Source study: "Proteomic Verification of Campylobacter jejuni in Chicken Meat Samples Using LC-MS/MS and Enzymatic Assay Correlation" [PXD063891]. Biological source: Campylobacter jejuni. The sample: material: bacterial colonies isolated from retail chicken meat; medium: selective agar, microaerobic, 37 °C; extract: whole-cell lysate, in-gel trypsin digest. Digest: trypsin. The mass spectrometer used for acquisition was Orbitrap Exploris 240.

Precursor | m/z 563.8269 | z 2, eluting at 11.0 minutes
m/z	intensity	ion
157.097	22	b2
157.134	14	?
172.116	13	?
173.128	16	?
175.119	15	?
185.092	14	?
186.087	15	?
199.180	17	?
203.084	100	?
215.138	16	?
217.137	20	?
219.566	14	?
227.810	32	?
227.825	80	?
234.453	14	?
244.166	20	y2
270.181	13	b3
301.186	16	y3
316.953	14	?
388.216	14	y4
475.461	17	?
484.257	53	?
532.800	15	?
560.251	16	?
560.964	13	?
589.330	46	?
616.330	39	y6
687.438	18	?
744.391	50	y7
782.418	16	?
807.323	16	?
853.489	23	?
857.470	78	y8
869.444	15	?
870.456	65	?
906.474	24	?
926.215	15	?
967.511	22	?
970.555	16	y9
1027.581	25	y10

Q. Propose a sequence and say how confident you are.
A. VGILQDISGPK (near certain)

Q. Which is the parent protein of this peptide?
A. pyruvate kinase (LZC39_16780, A0AAW5EEI3), residues 50 to 60; number of other genes with the same peptide: 1.

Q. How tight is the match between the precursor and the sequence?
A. Expected m/z 563.8270; deviation -0.1 ppm.